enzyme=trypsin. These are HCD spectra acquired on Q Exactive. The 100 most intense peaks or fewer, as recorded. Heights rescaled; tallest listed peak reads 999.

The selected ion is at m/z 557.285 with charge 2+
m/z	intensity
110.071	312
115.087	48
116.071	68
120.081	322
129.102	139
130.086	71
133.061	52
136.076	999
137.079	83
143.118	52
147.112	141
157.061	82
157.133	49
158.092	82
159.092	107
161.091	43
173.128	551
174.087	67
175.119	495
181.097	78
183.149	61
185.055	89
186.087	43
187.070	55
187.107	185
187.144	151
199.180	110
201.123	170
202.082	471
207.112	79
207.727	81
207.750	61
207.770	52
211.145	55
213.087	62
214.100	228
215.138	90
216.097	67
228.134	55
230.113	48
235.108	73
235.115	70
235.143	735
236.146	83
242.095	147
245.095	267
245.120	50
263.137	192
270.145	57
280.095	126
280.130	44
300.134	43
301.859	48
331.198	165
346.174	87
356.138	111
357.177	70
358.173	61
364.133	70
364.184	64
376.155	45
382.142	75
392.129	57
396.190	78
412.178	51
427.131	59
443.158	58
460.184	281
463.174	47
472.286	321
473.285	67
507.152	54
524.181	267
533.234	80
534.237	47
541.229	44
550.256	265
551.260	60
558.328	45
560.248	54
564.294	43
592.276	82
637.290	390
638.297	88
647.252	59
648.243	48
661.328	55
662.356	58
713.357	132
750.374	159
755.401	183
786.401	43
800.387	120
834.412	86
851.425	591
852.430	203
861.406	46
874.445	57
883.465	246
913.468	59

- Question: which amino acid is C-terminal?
  Arginine, R.

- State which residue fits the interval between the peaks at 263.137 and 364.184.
  Between the peaks lies a gap of 101.047, matching threonine (T), for which the residue mass is 101.048.

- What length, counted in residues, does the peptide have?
  9 residues.

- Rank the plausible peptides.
  YVTLSPYDR
How sure: 99%

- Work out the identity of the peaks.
  175.119 → y1
550.256 → y4
637.290 → y5
750.374 → y6
851.425 → y7
263.137 → b2
364.184 → b3
564.294 → b5
158.092 → y1-NH3
533.234 → y4-NH3
346.174 → b3-H2O
235.143 → a2
136.076 → imm Y
137.079 → imm Y isotope
236.146 → a2 isotope
534.237 → y4-NH3 isotope
551.260 → y4 isotope
638.297 → y5 isotope
852.430 → y7 isotope

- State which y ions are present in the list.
  y1, y4, y5, y6 and y7.

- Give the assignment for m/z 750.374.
  At m/z 750.374 the ion is y6, which denotes the last 6 residues (LSPYDR), charge 1+.

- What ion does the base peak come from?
  Peak at m/z 136.076, assigned imm Y: the immonium ion of tyrosine.